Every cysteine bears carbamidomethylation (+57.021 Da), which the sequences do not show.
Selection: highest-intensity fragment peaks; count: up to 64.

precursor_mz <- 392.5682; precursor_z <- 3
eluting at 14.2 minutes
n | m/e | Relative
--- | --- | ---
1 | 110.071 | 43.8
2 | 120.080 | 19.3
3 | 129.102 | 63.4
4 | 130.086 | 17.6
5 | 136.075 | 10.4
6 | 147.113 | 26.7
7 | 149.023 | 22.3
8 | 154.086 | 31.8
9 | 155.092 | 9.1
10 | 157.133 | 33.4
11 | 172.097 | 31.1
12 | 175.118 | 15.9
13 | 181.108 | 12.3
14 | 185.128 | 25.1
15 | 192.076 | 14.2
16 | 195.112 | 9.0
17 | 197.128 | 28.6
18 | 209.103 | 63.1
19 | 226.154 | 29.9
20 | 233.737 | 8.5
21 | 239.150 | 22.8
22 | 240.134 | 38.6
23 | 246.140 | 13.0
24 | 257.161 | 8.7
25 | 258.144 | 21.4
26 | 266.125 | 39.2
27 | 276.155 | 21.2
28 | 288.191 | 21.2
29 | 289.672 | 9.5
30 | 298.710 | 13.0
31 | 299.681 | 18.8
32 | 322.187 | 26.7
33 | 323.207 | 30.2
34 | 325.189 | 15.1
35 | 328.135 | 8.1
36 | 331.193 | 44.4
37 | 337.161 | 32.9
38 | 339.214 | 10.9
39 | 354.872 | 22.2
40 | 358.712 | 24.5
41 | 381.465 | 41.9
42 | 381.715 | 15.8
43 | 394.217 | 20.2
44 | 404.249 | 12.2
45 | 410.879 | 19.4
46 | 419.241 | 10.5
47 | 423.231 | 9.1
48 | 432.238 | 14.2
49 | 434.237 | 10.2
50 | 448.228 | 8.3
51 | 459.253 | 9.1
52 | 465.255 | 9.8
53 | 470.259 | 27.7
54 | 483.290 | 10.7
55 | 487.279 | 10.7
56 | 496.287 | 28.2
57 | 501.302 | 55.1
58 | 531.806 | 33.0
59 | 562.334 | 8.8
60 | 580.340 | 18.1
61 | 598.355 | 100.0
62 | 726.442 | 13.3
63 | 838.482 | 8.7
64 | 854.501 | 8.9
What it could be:
1. LAHQKPPKEK (near certain, 99%)
Chemical formula: C53H90N16O14
Calculated mass: 1174.6822 Da
Precursor mass error: +0.4 ppm
Matched intensity: 53%
Organism: Homo sapiens
Stretches of unproven order: Q4-K5
Fragment matches: 598.355 [y5] | 129.102 [y1-H2O] | 501.302 [y4] | 331.193 [y8(3+)] | 110.071 [Imm-H] | 157.133 [a2] | 531.806 [y9(2+)] | 337.161 [int(AHQ)] | 323.207 [int(KPP)] | 496.287 [y8(2+)] | 147.113 [y1] | 322.187 [b3] | 185.128 [b2] | 354.872 [y9(3+)] | 258.144 [y2-H2O] | 276.155 [y2] | 394.217 [int(HQK)] | 299.681 [y5(2+)] | 580.340 [y5-H2O] | 130.086 [y1-NH3] | 432.238 [b4-H2O] | 404.249 [y3] | 487.279 [y8-H2O(2+)] | 483.290 [y4-H2O] | 419.241 [y7-NH3(2+)] | 465.255 [int(AHQK)] | 289.672 [b5(2+)] | 854.501 [y7]

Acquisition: The sample was sourced from Homo sapiens. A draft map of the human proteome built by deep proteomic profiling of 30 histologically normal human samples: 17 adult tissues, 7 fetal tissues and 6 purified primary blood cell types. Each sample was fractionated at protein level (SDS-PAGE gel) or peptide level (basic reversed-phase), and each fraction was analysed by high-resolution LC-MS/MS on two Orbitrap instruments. The sample: clinical group: histologically normal; time: adult; material: spinal cord; extract: basic reversed-phase peptide fractionation; method: basic reversed-phase fractionation, LTQ Orbitrap Elite; fraction: 05. Fragmentation used: HCD.